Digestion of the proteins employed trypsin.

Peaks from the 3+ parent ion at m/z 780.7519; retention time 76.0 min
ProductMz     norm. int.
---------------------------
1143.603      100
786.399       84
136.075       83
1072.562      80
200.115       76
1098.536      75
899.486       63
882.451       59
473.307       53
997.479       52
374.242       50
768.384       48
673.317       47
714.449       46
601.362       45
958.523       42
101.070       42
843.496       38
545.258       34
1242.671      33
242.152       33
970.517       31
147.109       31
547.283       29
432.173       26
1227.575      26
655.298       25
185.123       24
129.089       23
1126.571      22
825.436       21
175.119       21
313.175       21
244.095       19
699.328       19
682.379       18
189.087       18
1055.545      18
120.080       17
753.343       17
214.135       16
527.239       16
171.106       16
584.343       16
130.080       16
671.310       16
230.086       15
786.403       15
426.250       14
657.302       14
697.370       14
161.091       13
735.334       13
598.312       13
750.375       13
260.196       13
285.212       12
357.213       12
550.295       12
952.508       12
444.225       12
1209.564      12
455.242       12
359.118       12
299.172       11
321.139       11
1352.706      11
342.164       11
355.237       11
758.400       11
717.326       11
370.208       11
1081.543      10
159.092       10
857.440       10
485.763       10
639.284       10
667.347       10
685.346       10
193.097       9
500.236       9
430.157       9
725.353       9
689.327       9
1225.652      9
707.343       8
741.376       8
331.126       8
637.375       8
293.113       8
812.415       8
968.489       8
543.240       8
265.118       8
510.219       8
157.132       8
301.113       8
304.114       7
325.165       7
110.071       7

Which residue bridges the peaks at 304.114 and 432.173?
Gap 128.059: glutamine (Q), residue mass 128.059.

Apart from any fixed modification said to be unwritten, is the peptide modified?
No, none to report.

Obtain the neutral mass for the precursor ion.
In daltons, 2339.234, from (m/z − 1.00728) × 3.

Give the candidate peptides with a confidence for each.
TSDQLQLLAQVANDELQVNIK
How sure: 0.99

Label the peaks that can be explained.
Q immonium 101.070
a2 161.091
b2 189.087
QL internal 242.152
DQ internal 244.095
y2 260.196
AQV internal 299.172
AND internal 301.113
b3 304.114
SDQ internal 331.126
LQL internal 355.237
y3-NH3 357.213
NDE internal 359.118
QLQ internal 370.208
y3 374.242
ANDE internal 430.157
b4 432.173
y4 473.307
b5-H2O 527.239
b5 545.258
y5-NH3 584.343
y5 601.362
b6-H2O 655.298
b6 673.317
y6 714.449
a7 758.400
b7-H2O 768.384
b7 786.399
y7 843.496
b8-NH3 882.451
b8 899.486
b9-H2O 952.508
y8 958.523
b9 970.517
y9-NH3 1055.545
y9 1072.562
b10-NH3 1081.543
y10-NH3 1126.571
y10 1143.603
y11-NH3 1225.652
y11 1242.671
y12-H2O 1352.706

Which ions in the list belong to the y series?
y2, y3, y4, y5, y6, y7, y8, y9, y10 and y11.

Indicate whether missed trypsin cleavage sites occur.
No missed cleavages.